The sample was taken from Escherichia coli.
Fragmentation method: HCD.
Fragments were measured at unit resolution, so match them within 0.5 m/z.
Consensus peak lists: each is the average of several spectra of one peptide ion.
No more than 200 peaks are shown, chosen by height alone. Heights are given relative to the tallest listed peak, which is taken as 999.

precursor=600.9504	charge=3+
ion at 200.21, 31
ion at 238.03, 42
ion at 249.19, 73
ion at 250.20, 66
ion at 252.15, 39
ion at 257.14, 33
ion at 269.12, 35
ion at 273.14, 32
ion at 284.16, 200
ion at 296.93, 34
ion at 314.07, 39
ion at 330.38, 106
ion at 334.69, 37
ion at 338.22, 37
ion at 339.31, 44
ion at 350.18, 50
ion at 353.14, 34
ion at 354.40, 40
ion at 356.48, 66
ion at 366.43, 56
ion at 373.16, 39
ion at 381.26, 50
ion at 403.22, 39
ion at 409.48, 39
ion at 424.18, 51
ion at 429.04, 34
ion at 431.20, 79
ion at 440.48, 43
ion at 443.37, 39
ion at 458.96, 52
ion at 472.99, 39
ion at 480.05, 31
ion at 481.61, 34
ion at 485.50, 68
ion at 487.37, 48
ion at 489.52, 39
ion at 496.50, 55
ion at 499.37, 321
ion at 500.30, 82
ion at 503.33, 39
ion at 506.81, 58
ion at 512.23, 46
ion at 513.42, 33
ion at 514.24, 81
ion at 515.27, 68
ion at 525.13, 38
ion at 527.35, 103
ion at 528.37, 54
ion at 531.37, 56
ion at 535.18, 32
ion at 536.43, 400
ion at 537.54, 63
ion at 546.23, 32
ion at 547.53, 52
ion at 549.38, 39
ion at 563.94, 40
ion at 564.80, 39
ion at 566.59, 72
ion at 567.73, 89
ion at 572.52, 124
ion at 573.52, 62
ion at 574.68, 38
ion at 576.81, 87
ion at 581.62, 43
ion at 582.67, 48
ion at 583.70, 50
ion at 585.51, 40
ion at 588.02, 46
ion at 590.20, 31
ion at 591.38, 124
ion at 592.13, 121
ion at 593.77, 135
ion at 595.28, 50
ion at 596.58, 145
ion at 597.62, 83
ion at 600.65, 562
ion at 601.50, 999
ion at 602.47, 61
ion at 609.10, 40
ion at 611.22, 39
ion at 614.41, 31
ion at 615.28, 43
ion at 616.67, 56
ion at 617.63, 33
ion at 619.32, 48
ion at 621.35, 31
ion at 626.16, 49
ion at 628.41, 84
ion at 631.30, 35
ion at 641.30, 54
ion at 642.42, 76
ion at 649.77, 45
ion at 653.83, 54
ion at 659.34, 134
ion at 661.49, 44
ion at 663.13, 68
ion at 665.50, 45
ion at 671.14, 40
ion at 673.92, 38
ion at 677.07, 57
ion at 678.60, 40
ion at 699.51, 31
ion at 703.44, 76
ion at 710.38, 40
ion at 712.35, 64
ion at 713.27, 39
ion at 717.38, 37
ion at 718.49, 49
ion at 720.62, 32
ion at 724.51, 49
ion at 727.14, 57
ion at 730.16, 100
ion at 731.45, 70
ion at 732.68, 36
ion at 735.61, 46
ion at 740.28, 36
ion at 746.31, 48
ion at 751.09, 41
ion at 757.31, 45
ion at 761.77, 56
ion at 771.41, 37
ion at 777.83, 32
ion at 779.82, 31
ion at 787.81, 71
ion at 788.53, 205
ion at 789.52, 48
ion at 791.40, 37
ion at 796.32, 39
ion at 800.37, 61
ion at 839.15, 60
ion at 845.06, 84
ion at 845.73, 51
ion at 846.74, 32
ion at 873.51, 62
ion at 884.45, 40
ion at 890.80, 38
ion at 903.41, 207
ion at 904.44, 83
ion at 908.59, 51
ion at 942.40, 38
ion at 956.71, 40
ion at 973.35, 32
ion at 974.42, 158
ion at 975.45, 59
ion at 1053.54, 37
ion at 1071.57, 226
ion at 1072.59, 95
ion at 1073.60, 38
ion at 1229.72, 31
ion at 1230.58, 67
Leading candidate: QAM(+15.99)IAAGAPADC(+57.02)EPQVR (prob. 0.99)
Modified residues: oxidation on M3 and carbamidomethylation on C12 | Calculated mass: 1799.8295 Da | Explained intensity: 21% | Bond coverage: 9 of 16 | Taxon: Escherichia coli
Fragment ions: 499.37 y(4); 628.41 y(5); 788.53 y(6); 903.41 y(7); 974.42 y(8); 1071.57 y(9); 536.43 y(9) 2+; 200.21 b(2); 531.37 b(5); 659.34 b(7); 771.41 y(6)-NH3; 514.24 b(5)-NH3; 500.30 y(4) iso1; 789.52 y(6) iso1; 904.44 y(7) iso1; 975.45 y(8) iso1; 1072.59 y(9) iso1